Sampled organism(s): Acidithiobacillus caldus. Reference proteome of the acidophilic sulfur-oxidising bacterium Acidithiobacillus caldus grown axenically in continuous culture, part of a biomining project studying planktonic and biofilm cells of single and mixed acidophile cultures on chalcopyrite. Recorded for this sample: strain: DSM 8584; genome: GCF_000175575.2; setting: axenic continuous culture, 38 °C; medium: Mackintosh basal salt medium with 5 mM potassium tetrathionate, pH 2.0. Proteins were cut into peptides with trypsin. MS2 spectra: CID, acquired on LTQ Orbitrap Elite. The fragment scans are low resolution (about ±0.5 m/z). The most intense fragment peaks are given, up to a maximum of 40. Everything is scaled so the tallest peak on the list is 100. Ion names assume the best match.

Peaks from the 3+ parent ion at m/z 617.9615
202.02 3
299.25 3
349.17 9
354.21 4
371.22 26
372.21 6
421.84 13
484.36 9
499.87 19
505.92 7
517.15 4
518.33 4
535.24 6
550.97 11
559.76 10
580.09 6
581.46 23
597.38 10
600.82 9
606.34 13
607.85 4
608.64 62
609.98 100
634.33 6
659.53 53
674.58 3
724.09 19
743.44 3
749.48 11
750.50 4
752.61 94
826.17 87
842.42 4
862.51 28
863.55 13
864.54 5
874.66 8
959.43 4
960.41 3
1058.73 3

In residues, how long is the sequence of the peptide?
The peptide is 17 residues long.

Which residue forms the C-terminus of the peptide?
R (arginine).

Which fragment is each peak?
- y8, 842.42
- y8 2+, 421.84
- y9 2+ +R, 499.87
- y10 2+ +Y, 581.46
- y11 2+ +G, 609.98
- y12 2+ +V, 659.53
- y13 2+ +E, 724.09
- y14 2+ +G, 752.61
- y15 2+ +F, 826.17
- y15 3+, 550.97
- y16 3+ +S, 580.09
- b2 +NS, 202.02
- b3 +F, 349.17
- b5 +GE, 535.24
- b6 +V, 634.33
- b9 2+ +GYR, 505.92
- y11-H2O 2+, 600.82
- y14-H2O 2+, 743.44
- b5-H2O, 517.15
- a6, 606.34

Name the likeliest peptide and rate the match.
1. NSFGEVGYRPPEASADR (0.99)